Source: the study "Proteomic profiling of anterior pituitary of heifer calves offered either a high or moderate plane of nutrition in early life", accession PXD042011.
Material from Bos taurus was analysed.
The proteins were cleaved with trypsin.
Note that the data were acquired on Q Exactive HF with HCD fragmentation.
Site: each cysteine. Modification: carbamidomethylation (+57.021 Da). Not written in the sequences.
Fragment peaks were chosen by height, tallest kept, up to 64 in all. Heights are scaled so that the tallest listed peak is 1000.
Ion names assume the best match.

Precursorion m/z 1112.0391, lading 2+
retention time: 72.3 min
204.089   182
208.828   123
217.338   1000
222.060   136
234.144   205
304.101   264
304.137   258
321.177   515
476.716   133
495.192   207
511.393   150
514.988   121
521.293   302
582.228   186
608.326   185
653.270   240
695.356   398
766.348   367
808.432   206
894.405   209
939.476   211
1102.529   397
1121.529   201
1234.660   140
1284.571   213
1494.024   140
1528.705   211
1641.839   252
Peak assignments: 234.144 [y2 +SK]; 321.177 [y3 +S]; 521.293 [y5 +TV]; 608.326 [y6 +S]; 695.356 [y7 +S]; 808.432 [y8 +L]; 939.476 [y9 +M]; 1102.529 [y10 +Y]; 1641.839 [y15]; 495.192 [b4]; 582.228 [b5 +S]; 653.270 [b6 +A]; 766.348 [b7 +L]; 894.405 [b8 +Q]; 1121.529 [b10 +NL]; 1528.705 [b13 +YML]
Likeliest peptide: NQDHSALQNLYMLSSTVSSK (high)
PTMs: none; Formula: C93H151N27O34S; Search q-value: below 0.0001; Taxon: Bos taurus; Measured neutral mass: 2222.064 Da